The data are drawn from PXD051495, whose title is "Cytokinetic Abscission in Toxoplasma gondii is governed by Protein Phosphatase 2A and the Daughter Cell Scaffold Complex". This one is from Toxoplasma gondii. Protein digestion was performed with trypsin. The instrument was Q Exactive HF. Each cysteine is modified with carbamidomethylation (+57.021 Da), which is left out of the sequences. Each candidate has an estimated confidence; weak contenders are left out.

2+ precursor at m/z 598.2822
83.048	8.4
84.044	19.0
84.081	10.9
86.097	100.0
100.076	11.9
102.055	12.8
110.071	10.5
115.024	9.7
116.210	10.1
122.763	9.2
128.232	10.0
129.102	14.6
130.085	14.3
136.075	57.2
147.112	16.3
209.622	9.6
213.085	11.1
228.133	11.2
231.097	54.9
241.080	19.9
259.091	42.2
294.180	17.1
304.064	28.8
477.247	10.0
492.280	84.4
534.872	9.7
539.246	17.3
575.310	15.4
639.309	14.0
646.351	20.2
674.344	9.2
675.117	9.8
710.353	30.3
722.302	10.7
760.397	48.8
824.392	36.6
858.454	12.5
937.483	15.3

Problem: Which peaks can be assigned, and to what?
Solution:
- y1 +K, 147.112
- y2 +F, 294.180
- y4 +PT, 492.280
- y5 +M(+15.99), 639.309
- y6 +A, 710.353
- y7 +N, 824.392
- y8 +I, 937.483
- b2 +EE, 259.091
- y1-H2O, 129.102
- y1-NH3, 130.085
- y6-CH4SO, 646.351
- y7-CH4SO, 760.397
- b2-H2O, 241.080
- b5-H2O, 539.246
- a1, 102.055
- a2, 231.097
- int(IN), 228.133
- E-H2O immonium, 84.044
- K-NH3 immonium, 84.081
- L/I immonium, 86.097

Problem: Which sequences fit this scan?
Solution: EEINAM(+15.99)PTFK
Probability correct: 90%

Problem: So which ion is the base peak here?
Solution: The ion L/I immonium accounts for m/z 86.097: the immonium ion of leucine or isoleucine.

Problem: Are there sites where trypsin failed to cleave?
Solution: Zero.

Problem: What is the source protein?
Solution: Thioredoxin (TGME49_293870, A0A125YIY3), residues 70 to 79.

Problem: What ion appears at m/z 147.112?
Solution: The ion y1 accounts for m/z 147.112: the last residue (K), charge 1+.